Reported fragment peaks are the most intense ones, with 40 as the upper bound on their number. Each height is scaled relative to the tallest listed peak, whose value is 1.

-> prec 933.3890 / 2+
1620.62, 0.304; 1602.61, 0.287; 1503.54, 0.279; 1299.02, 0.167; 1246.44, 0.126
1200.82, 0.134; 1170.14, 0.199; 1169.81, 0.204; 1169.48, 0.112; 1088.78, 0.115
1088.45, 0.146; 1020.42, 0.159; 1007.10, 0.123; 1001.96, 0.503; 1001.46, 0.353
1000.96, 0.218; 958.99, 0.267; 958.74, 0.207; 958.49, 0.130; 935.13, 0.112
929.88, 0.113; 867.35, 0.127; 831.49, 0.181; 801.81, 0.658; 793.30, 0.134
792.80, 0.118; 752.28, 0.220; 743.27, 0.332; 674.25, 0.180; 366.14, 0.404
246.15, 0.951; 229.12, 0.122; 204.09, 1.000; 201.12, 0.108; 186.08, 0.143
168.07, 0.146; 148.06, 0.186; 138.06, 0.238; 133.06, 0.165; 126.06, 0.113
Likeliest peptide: METYC[Carbamidomethyl]NSGSTDTSSVIN
Match confidence: low
What each peak is: 133.06 is y1, 229.12 is y2-17, 246.15 is y2, 1246.44 is b11, 1503.54 is b14-18, 1602.61 is b15-18, 1620.62 is b15

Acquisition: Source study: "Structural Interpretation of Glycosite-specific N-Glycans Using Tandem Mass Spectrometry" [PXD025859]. The sample: organism: Mus musculus; material: brain; treatment: untreated; extract: MAX glycopeptide enrichment. The digestion used trypsin. Measured on Orbitrap Fusion Lumos (HCD).